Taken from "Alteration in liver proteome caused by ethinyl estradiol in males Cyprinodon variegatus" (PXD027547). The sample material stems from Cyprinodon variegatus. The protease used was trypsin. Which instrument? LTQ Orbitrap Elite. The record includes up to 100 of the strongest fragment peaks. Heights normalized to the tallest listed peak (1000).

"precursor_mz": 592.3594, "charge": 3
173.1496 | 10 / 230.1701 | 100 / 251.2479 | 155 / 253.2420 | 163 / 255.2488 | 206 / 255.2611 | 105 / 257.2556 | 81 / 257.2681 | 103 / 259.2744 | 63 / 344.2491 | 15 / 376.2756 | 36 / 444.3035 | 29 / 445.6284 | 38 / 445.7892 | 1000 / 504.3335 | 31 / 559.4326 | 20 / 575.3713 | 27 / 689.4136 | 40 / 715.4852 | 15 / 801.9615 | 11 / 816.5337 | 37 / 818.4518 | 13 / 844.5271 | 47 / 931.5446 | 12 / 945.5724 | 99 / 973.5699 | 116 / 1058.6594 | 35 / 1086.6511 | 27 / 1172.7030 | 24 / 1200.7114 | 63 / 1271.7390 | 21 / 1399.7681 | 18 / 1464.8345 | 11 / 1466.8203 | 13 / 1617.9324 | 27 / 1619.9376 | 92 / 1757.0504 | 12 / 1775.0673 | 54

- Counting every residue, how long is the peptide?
  Residues: 9.

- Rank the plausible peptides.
  (tmt)-K(tmt)QEELNAQK(tmt) [0.99]

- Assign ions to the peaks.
  * 230.17 = whole tag
* 376.28 = y1
* 504.33 = y2
* 559.43 = a1
* 575.37 = y3
* 689.41 = y4
* 715.49 = b2
* 816.53 = a3
* 844.53 = b3
* 931.54 = y6
* 945.57 = a4
* 973.57 = b4
* 1058.66 = a5
* 1086.65 = b5
* 1271.74 = b7
* 1775.07 = precursor